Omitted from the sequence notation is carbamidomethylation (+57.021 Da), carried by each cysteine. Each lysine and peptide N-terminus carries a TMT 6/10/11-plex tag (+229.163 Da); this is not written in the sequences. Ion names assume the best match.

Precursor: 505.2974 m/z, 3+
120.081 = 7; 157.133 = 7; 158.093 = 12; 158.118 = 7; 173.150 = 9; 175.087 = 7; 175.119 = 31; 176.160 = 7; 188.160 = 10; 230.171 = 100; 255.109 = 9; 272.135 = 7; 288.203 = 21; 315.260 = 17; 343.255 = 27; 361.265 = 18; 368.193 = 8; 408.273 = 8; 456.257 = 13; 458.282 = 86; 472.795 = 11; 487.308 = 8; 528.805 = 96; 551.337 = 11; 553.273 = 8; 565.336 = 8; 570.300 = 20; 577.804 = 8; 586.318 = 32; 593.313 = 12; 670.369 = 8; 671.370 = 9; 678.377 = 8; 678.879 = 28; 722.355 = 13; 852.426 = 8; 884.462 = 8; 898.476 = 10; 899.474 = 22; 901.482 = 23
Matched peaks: cleaved tag (230.171) | y7 2+ (528.805) | b2 (458.282) | y8 2+ (586.318) | y1 (175.119) | b1 (343.255) | y5 (570.300) | a1 (315.260) | y4 (456.257) | y1-NH3 (158.093) | b4 2+ (472.795) | y2-NH3 (255.109) | y3-NH3 (368.193) | b3 2+ (408.273) | y8-NH3 2+ (577.804) | y5-NH3 (553.273) | b6 2+ (565.336) | internal KE (487.308) | y2 (272.135)
Sequence: LDKENAID(-h2o)R
How sure: 45%
Alternatives: LDKENALD(-h2o)R, probability 45%
These differ only by I and L, which have the same mass.

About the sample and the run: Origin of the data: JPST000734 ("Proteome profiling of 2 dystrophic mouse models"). Species sampled: Mus musculus. Conditions of this sample: strain: C57BL/6 background; material: tibialis anterior muscle; health: mixed: healthy and Duchenne muscular dystrophy models; time: 16 weeks of age; multiplexed genotypes: wild type, mdx, mdx52 (3 mice each); fraction: IEF fraction 45. Cleaved with trypsin. Instrument: Q Exactive (fragmentation by HCD).